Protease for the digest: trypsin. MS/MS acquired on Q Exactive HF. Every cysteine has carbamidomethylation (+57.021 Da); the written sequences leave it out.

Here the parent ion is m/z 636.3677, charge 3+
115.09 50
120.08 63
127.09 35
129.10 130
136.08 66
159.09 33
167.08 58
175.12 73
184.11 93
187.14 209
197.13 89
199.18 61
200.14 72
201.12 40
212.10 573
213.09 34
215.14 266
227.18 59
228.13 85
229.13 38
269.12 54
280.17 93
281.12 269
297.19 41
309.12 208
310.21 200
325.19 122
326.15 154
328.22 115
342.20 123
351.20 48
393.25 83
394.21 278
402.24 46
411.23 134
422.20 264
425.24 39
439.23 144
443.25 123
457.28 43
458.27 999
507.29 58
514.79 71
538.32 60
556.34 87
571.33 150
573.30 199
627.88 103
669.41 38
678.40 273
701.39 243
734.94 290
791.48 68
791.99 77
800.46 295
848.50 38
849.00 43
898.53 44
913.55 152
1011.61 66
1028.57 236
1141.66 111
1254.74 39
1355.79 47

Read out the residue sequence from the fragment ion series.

At charge 3+, a precursor m/z of 636.3677 gives a neutral mass of 1906.081 Da.

y series, reading in from the C-terminus, initial value water plus a proton (19.018):
y1 175.12: +156.10 = R
y ion 458.27: +283.15 = a gap that could be P + W
y ion 573.30: +115.03 = D
y ion 701.39: +128.09 = K
y ion 800.46: +99.07 = V
y ion 913.55: +113.09 = L/I
y ion 1028.57: +115.02 = D
y ion 1141.66: +113.09 = L/I
y ion 1254.74: +113.08 = L/I
y ion 1355.79: +101.05 = T
Remaining mass between the last y ion and MH+: 551.30 = residues not identified by this step

The b ions, taken from the N-terminus, build up from a proton (1.007):
b ion 212.10: +211.09 = a gap that could be N + P
b ion 326.15: +114.05 = N
b ion 439.23: +113.08 = L/I

The complement of y 1355.79 lies 113.08 from b 439.23: L/I

These steps get as far as [211.09 Da]NLLTLLDLVKD[283.15 Da]R, leaving the gaps open. Mass does not tell L from I, so L stands for either.

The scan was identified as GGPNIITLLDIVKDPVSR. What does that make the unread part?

The gap of 211.09 is GGP, calculated 211.096.
The gap of 283.15 is PVS, calculated 283.153.
The whole peptide comes to 1906.089 Da, against 1906.081 measured.

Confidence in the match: almost certain
Annotated peaks: 175.12 (y1), 458.27 (y4), 573.30 (y5), 701.39 (y6), 351.20 (y6++), 800.46 (y7), 913.55 (y8), 457.28 (y8++), 1028.57 (y9), 514.79 (y9++), 1141.66 (y10), 571.33 (y10++), 1254.74 (y11), 627.88 (y11++), 1355.79 (y12), 678.40 (y12++), 734.94 (y13++), 791.48 (y14++), 212.10 (b3), 326.15 (b4), 439.23 (b5), 309.12 (b4-NH3), 422.20 (b5-NH3), 184.11 (a3), 411.23 (a5), 187.14 (int IT-CO), 197.13 (int PV), 199.18 (int II-CO), 200.14 (int NI-CO), 213.09 (int DP), 215.14 (int IT), 227.18 (int II), 228.13 (int NI), 269.12 (int GPN), 310.21 (int IIT-H2O), 325.19 (int PNI), 328.22 (int IIT), 342.20 (int LLD), 443.25 (int TLLD), 791.99 (y14++ isotope)